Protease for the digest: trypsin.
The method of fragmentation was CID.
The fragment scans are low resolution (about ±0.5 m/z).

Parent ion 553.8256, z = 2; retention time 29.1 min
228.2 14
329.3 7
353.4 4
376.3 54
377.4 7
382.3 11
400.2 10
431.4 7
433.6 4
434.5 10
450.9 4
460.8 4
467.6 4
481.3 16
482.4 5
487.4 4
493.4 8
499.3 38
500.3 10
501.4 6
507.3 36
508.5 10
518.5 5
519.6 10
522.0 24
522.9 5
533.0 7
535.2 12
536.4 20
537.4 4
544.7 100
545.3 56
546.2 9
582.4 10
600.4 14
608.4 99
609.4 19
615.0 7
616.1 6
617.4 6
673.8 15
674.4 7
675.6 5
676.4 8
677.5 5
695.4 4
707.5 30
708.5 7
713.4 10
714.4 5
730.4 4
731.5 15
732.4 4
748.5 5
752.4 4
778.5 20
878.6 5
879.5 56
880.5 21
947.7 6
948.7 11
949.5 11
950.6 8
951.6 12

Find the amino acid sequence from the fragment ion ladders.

Precursor at m/z 553.8256 and 2+, hence neutral mass 1105.637 Da.

y ladder, read from the C-terminal end, beginning with water plus a proton (19.018):
y1 376.3: +357.3 = K(+229.16)
y2 507.3: +131.0 = M
y3 608.4: +101.1 = T
y4 707.5: +99.1 = V
y5 778.5: +71.0 = A
y6 879.5: +101.0 = T
Between the last y ion and the whole peptide (MH+): 227.1 = maybe A + R, or L/I + N, or Q + V; order not shown

b series, N-terminal end first, starting from the mass of a proton (1.007):
b2 228.2: +227.2 = maybe A + R, or L/I + N, or Q + V; order not shown
b3 329.3: +101.1 = T
b4 400.2: +70.9 = A
b5 499.3: +99.1 = V
b6 600.4: +101.1 = T
b7 731.5: +131.1 = M
From the final b ion to the full peptide (MH+, water subtracted): 357.1 = K(+229.16)

What the steps support is (227.2 Da)TAVTMK[TMT6plex]; they leave the rest open.

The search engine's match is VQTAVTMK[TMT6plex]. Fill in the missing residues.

227.2 Da is VQ, whose residues add up to 227.127.
Its calculated mass is 1105.637 Da, and the precursor gives 1105.637.

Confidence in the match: almost certain, 99%
Peak annotations: 228.2 = b2, 329.3 = b3, 376.3 = y1, 377.4 = y1 isotope, 382.3 = b4-H2O, 400.2 = b4, 481.3 = b5-H2O, 499.3 = b5, 500.3 = b5 isotope, 507.3 = y2, 508.5 = y2 isotope, 544.7 = p-H2O^2, 582.4 = b6-H2O, 600.4 = b6, 608.4 = y3, 609.4 = y3 isotope, 707.5 = y4, 708.5 = y4 isotope, 713.4 = b7-H2O, 731.5 = b7, 732.4 = b7 isotope, 778.5 = y5, 879.5 = y6, 880.5 = y6 isotope